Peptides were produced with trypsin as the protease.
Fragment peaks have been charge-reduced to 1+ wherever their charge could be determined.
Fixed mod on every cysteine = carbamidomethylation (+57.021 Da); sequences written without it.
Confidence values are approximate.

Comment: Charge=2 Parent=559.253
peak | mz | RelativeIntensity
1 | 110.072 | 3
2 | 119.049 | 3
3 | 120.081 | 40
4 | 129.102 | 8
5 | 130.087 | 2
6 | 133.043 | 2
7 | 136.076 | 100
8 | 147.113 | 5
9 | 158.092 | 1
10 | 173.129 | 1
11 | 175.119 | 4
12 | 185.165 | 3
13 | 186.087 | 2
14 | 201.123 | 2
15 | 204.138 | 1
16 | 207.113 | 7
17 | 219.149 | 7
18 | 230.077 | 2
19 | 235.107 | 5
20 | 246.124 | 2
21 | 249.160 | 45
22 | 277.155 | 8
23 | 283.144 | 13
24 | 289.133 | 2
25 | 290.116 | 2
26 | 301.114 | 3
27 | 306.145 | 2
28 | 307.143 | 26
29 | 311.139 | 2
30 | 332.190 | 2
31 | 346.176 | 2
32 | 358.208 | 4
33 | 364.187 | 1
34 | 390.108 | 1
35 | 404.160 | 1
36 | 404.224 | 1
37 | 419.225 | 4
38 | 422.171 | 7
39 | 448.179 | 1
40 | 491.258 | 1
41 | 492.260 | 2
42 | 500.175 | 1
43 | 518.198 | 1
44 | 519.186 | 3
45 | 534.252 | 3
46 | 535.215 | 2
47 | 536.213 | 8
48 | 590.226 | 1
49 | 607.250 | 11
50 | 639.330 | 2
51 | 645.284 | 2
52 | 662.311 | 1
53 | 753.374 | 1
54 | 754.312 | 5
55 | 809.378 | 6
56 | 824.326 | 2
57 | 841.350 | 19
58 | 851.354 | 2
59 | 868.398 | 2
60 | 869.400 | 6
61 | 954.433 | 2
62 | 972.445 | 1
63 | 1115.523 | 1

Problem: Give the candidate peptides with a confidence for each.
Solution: YLSFANDCK
Confidence: almost certain

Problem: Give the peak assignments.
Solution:
immonium F: 120.08
y1-H2O: 129.10
y1-NH3: 130.09
immonium C(cam): 133.04
immonium Y: 136.08
y1: 147.11
internal AN-CO: 158.09
internal LS-CO: 173.13
internal AN: 186.09
internal LS: 201.12
internal SF-CO: 207.11
internal ND: 230.08
internal SF: 235.11
a2: 249.16
b2: 277.16
y2-H2O: 289.13
y2-NH3: 290.12
internal AND: 301.11
internal SFA: 306.15
y2: 307.14
b3-H2O: 346.18
b3: 364.19
internal NDC: 390.11
y3-H2O: 404.16
y3: 422.17
internal FAND: 448.18
y4-H2O: 518.20
y4-NH3: 519.19
y4: 536.21
y5-NH3: 590.23
y5: 607.25
y6: 754.31
y7-NH3: 824.33
y7: 841.35
y8: 954.43

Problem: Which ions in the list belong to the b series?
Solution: b2 and b3.

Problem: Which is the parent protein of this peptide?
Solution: Midasin (LOC118265815, A0A9R0DP61, Spodoptera frugiperda), residues 3184 to 3192 (shared; other genes: 1).

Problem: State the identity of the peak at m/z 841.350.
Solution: m/z 841.350, ion y7, the last 7 residues (SFANDCK), charge 1+.

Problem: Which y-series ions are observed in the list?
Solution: y1, y2, y3, y4, y5, y6, y7 and y8.